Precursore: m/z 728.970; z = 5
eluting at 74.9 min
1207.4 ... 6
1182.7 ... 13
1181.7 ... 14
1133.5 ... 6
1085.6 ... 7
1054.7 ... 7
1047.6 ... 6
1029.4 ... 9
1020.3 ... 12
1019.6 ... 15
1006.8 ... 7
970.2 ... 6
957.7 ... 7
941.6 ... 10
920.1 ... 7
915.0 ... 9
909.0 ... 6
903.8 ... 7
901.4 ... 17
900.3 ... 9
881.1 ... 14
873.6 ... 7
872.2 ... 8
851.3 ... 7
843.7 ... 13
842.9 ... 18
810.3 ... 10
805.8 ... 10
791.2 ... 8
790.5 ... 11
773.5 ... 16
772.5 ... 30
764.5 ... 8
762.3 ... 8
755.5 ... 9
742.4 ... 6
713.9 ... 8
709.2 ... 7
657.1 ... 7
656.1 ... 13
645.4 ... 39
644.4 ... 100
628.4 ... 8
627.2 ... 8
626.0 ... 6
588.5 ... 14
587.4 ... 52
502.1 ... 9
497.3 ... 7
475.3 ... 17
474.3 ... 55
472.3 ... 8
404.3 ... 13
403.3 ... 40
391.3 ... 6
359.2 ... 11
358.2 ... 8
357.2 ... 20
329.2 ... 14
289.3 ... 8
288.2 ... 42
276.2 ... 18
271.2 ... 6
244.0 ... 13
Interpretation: N[Deamidated]GAISAIVPMVSHVDHTEHDAMVIITEQGIADLR
Conf.: good, 95%
Modified residues: deamidation on N1
Elemental formula: C156H254N44O52S2
Calculated mass: 3639.8025 Da
Fragment ions: 244.0 (b3+), 271.2 (y2-NH3+), 288.2 (y2+), 329.2 (a4+), 357.2 (b4+), 403.3 (y3+), 404.3 (y3+ 13C), 474.3 (y4+), 475.3 (y4+ 13C), 497.3 (b6-H2O+), 587.4 (y5+), 588.5 (y5+ 13C), 628.4 (b7+), 644.4 (y6+), 645.4 (y6+ 13C), 755.5 (y20+++ or y7-NH3+), 772.5 (y7+), 773.5 (y7+ 13C), 842.9 (b24+++), 901.4 (y8+), 1006.8 (y18++), 1047.6 (b20-H2O++), 1054.7 (b11+), 1207.4 (b23++)

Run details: Source organism: Cutibacterium granulosum DSM 20700. Digest: trypsin. Instrument and fragmentation method: Orbitrap Fusion Lumos, CID. Fragment masses are of low resolution, good to about 0.5 m/z.